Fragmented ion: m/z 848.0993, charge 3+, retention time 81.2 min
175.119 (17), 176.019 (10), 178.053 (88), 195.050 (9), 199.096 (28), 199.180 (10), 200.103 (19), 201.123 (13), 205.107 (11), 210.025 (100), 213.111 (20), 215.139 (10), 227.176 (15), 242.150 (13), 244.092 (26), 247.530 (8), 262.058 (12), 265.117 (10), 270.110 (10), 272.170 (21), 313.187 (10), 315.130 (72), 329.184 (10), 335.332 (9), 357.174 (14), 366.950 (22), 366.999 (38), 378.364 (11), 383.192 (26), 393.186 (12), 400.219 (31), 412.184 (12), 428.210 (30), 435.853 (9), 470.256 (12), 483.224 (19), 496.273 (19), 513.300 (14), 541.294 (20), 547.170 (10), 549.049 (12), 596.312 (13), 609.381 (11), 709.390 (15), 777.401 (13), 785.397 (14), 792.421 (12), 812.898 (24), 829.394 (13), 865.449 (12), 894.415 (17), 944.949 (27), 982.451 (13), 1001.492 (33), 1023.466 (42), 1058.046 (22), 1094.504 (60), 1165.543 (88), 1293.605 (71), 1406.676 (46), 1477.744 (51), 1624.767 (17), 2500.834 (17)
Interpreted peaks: 175.119 y1 +R, 1023.466 y8, 1094.504 y9 +A, 1165.543 y10 +A, 1293.605 y11 +Q, 1406.676 y12 +L, 1477.744 y13 +A, 1624.767 y14 +F, 812.898 y14^2, 894.415 y15^2 +Y, 944.949 y16^2 +T, 1001.492 y17^2 +L, 1058.046 y18^2 +I, 200.103 b3 +AGA, 315.130 b4 +D, 428.210 b5 +I, 541.294 b6 +I, 400.219 a5, 513.300 a6, 199.180 II-28 internal, 215.139 LT internal, 227.176 II internal, 242.150 LQ internal, 244.092 GAD internal, 265.117 TY internal, 313.187 ALQ internal, 357.174 GADI internal, 412.184 TYF internal, 483.224 TYFA internal
Peptide call: AGADIILTYFALQAATC[Carbamidomethyl]LC[Carbamidomethyl]GEKR
Estimated probability: 0.99
Mods: carbamidomethylation on C17 and carbamidomethylation on C19
Chemical formula: C111H180N30O34S2
Calculated mass: 2541.2720 Da
Mass error: +1.6 ppm
Bond coverage: 14 of 22
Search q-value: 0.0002

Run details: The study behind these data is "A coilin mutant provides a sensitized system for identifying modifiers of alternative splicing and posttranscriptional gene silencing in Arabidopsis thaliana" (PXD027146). The origin of the sample is Arabidopsis thaliana. Sample conditions: strain: Col-0; material: seedlings; time: 2 weeks old. The enzyme used for digestion was trypsin. The peptide ions were fragmented by HCD; the mass spectrometer was Q Exactive.